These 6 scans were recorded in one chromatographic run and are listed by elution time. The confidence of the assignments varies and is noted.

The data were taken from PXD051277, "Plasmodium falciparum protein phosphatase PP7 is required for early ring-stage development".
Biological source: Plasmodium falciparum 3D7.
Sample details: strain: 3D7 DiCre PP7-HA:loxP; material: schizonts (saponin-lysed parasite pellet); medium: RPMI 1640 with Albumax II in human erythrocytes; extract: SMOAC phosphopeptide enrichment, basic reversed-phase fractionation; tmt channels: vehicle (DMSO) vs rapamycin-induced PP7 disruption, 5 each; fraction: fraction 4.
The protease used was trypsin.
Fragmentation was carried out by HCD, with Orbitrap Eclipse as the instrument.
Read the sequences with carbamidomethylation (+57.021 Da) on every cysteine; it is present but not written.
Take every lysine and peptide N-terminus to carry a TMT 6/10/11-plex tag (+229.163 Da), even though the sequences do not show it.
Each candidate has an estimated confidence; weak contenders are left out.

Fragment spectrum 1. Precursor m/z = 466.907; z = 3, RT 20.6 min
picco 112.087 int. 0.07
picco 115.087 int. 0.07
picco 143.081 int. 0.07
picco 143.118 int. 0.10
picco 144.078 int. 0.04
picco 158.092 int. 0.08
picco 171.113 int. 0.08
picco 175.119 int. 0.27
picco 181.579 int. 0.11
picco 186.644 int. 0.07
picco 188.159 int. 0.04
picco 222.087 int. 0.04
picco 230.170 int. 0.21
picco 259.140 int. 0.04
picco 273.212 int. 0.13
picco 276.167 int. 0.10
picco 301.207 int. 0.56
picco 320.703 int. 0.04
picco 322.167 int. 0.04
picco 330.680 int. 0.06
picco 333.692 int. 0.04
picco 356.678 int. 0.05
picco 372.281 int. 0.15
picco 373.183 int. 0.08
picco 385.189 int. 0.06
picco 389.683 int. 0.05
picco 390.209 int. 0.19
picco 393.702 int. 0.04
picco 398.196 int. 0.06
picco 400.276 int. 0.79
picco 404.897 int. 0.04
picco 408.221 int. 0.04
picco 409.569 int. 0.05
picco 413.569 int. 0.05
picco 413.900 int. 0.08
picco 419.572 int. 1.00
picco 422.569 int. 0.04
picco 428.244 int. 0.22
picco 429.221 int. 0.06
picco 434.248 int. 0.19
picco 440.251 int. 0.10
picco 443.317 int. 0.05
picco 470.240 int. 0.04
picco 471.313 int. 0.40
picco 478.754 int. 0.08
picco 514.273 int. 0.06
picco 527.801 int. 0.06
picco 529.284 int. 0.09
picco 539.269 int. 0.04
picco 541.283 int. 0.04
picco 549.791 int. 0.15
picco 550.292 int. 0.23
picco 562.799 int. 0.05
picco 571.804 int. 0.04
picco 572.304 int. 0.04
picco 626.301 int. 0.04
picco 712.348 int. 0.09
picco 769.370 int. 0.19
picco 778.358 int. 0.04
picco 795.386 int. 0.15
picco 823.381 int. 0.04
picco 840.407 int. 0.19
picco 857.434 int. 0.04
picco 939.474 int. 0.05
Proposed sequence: AVATS(ph)NRNTR
Probability: 70%
Lower-ranked matches: AVAT(ph)SNRNTR [15%]
Positional isomers that this scan does not fully resolve.
Protein: Gametocytogenesis-implicated protein (PF3D7_0935600, Q8I2G4)
Measured neutral mass: 1397.699 Da
Peak identities for the first candidate: 400.28 (b2); 301.21 (b1); 471.31 (b3); 175.12 (y1); 230.17 (intact tag); 390.21 (y3); 434.25 (parent-H3PO4³⁺); 372.28 (a2); 273.21 (a1); 276.17 (y2); 143.12 (VA-CO internal); 529.28 (y4-NH3); 373.18 (y3-NH3); 158.09 (y1-NH3); 171.11 (VA internal); 112.09 (imm(R-NH3)); 330.68 (y5²⁺); 443.32 (a3); 259.14 (y2-NH3); 322.17 (y5-NH3²⁺)

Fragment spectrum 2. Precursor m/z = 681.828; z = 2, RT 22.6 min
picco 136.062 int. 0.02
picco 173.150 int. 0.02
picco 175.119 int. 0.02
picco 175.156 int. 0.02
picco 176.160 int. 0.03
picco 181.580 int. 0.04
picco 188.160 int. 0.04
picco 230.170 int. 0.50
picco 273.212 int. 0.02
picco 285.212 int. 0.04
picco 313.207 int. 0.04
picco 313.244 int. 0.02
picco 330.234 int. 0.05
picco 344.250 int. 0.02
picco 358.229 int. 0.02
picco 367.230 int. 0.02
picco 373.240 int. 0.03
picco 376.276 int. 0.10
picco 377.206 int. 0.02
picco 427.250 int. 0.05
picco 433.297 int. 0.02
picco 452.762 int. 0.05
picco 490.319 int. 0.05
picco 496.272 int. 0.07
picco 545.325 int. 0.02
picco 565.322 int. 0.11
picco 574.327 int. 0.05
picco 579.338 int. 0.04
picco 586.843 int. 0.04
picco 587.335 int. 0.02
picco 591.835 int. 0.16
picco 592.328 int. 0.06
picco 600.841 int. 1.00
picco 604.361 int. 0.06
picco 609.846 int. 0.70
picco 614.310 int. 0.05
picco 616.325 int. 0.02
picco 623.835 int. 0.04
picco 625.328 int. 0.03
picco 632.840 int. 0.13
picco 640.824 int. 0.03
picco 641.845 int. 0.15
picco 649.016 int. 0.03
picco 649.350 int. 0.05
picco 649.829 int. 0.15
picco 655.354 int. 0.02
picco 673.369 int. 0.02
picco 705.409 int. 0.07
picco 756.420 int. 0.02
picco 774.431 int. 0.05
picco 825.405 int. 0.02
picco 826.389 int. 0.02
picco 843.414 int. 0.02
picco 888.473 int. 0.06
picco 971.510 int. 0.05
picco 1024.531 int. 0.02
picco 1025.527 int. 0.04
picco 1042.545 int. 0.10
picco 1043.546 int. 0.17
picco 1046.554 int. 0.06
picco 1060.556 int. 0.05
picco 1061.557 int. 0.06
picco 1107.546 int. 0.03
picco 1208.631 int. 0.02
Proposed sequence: M(ox)NS(ph)TNNK
Probability: 90%
Formula: C46[13C]8H94N13[15N]2O21PS
Calculated monoisotopic mass: 1361.6416 Da
Share of listed intensity explained: 24%
Cleavages seen: 5 of 6
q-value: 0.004
Protein: Transcription factor with AP2 domain(S) (PF3D7_0212100, O96201)
Measured neutral mass: 1361.641 Da
Peak identities: 230.17 (intact tag); 649.83 (parent-CH4SO²⁺); 632.84 (parent-H3PO4²⁺); 376.28 (y1); 705.41 (y4); 888.47 (y6-H3PO4); 604.36 (y3); 490.32 (y2); 774.43 (y5-H3PO4); 427.25 (b2-CH4SO); 377.21 (b1); 587.34 (y3-NH3)

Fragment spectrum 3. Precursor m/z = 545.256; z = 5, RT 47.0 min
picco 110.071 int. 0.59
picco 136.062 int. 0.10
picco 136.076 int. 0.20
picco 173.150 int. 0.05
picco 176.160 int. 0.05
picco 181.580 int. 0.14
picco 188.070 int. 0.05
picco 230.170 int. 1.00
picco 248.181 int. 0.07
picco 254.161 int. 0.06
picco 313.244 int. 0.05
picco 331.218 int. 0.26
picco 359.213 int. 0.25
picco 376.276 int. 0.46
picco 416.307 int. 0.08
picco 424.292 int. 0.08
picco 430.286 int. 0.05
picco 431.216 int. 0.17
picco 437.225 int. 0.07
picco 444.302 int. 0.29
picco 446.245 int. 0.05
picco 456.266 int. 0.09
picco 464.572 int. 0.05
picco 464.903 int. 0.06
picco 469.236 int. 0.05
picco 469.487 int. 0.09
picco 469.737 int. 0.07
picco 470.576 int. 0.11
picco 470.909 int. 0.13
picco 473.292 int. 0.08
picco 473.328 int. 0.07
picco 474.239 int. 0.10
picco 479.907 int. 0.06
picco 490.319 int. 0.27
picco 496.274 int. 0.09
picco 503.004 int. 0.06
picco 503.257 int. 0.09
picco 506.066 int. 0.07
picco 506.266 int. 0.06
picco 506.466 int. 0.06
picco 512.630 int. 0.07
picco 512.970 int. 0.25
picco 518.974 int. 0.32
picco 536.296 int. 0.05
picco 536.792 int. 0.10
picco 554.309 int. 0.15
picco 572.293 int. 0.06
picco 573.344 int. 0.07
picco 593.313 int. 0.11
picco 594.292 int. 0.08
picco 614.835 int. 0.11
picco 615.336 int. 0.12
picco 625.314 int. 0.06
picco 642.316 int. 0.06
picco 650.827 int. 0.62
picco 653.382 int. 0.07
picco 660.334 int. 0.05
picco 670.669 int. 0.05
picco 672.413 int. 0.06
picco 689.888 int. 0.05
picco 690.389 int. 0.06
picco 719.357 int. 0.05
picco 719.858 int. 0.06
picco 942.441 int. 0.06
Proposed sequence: EPLRNYS(ph)NDHPRNS(ph)YNK
Probability: 75%
Measured neutral mass: 2721.244 Da
Peak identities: 230.17 (intact tag); 650.83 (b9-H3PO4²⁺); 110.07 (imm(H)); 376.28 (y1); 490.32 (y2); 331.22 (a1); 359.21 (b1); 136.08 (imm(Y)); 593.31 (b8-H3PO4²⁺); 456.27 (b2); 473.29 (y2-NH3); 594.29 (y7²⁺); 653.38 (y3); 719.86 (b10-H3PO4²⁺ M+1); 536.30 (b7-H3PO4²⁺); 719.36 (b10-H3PO4²⁺)

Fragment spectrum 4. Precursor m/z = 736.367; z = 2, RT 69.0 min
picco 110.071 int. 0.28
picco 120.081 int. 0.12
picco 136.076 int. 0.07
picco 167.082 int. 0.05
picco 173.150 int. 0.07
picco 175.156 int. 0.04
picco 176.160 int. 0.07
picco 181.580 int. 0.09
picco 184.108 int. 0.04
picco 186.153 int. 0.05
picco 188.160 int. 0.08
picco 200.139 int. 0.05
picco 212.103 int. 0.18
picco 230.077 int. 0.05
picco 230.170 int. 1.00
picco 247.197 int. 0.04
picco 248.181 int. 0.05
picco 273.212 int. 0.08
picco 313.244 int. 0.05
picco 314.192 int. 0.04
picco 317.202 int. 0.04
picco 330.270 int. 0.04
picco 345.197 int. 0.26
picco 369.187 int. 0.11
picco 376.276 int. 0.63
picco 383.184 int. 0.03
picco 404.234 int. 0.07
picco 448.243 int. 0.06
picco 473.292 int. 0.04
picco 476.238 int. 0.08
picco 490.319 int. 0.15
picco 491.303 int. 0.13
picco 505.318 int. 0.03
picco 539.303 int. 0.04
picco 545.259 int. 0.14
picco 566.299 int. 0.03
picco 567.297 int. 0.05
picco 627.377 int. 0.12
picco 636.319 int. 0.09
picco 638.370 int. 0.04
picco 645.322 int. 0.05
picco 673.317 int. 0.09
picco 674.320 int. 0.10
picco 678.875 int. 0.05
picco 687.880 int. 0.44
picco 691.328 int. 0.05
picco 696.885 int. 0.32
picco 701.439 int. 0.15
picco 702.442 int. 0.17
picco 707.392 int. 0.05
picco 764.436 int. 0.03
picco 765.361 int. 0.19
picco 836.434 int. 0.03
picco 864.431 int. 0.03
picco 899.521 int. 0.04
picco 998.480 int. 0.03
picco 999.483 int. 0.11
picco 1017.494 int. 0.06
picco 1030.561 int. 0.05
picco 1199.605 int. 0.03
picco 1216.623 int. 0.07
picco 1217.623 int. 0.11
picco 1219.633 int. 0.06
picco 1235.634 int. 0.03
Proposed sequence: DMS(ph)QPLDK
Probability: 90%
Formula: C54[13C]8H105N12[15N]2O22PS
Calculated monoisotopic mass: 1470.7195 Da
Share of listed intensity explained: 38%
Cleavages seen: 5 of 7
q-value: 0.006
Protein: Regulator of chromosome condensation, putative (PF3D7_0711500, C0H4M6)
Measured neutral mass: 1470.719 Da
Peak identities: 230.17 (intact tag); 376.28 (y1); 345.20 (b1); 701.44 (y4); 545.26 (b3-H3PO4); 491.30 (y2); 673.32 (b4-H3PO4); 476.24 (b2); 448.24 (a2); 317.20 (a1); 473.29 (y2-H2O); 998.48 (b7-H3PO4)

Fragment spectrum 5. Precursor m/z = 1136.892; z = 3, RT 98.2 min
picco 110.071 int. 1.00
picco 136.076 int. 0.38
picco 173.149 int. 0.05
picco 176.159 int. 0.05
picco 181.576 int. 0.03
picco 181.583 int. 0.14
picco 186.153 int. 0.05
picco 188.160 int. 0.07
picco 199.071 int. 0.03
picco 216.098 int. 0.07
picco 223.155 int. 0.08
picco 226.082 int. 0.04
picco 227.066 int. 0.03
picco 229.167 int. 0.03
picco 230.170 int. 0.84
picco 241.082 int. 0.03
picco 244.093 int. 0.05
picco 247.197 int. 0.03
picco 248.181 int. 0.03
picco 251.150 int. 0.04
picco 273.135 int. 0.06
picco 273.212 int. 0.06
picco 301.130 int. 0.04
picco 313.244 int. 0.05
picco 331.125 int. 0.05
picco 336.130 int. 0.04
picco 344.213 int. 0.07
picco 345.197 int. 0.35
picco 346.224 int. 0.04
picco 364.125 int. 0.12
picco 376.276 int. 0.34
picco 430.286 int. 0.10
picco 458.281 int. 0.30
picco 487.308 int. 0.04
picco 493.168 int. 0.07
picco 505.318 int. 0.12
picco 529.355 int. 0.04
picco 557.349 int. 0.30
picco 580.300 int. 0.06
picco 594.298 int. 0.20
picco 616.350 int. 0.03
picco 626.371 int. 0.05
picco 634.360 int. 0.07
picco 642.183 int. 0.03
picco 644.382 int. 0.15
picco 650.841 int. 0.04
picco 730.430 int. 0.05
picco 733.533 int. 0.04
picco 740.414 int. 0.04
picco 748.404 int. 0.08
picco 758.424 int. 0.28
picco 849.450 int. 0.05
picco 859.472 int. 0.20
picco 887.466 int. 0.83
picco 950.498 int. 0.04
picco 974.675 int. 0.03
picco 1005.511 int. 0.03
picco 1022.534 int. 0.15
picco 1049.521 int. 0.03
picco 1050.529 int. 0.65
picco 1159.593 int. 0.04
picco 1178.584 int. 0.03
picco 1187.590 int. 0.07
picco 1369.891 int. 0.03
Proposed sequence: not identified
Measured neutral mass: 3407.654 Da
Part of the spectrum fits: DIVSNEYHILVNTDEEENNTTNEEK, 3+, precursor 1136.56. Ions: 376.28 (y1); 458.28 (b2); 505.32 (y2); 557.35 (b3); 634.36 (y3); 644.38 (b4); 748.40 (y4); 758.42 (b5); 849.45 (y5); 887.47 (b6); 950.50 (y6); 1050.53 (b7); 1178.58 (y8); 1187.59 (b8)

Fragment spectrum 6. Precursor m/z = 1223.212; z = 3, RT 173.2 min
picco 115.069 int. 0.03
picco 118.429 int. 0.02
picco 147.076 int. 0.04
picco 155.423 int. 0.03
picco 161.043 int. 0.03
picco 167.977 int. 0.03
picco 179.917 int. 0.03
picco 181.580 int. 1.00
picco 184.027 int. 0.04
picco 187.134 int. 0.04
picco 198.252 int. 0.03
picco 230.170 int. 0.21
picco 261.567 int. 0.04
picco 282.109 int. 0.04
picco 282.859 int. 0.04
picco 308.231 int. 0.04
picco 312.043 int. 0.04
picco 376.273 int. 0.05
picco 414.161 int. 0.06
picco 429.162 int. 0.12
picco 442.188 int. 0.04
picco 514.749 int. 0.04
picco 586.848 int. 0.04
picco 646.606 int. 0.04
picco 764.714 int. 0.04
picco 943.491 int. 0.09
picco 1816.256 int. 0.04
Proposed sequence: no reliable match
Measured neutral mass: 3666.614 Da